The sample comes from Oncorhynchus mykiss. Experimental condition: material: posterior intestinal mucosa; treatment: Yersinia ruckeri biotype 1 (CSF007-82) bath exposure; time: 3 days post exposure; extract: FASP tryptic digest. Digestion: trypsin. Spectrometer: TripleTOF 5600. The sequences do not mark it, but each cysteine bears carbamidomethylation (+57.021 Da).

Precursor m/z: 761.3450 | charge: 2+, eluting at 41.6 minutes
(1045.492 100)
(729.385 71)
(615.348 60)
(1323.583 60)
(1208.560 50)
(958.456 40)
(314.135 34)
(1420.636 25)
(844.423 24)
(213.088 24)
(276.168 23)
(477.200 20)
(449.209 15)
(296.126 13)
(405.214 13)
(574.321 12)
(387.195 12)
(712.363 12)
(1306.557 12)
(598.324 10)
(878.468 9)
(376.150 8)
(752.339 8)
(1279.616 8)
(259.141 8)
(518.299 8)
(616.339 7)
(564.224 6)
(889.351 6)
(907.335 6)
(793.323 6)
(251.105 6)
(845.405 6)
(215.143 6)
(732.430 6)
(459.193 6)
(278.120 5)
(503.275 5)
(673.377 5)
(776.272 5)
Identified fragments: 276.168 y2 +TR; 405.214 y3 +E; 518.299 y4 +L; 615.348 y5 +P; 729.385 y6 +N; 844.423 y7 +D; 958.456 y8 +N; 1045.492 y9 +S; 1208.560 y10 +Y; 1323.583 y11 +D; 1420.636 y12 +P; 314.135 b3 +TPD; 477.200 b4 +Y; 564.224 b5 +S; 907.335 b8 +NDN; 259.141 y2-17; 387.195 y3-18; 598.324 y5-17; 712.363 y6-17; 1306.557 y11-17; 296.126 b3-18; 459.193 b4-18; 776.272 b7-17; 752.339 precursor-18^2; 213.088 internal PD; 251.105 internal YS; 376.150 internal PDY
Suggested sequence: TPDYSNDNPLETR
Assignment confidence: high, 99%
Modifications: none
Calculated mass: 1520.6743 Da
Share of listed intensity explained: 88%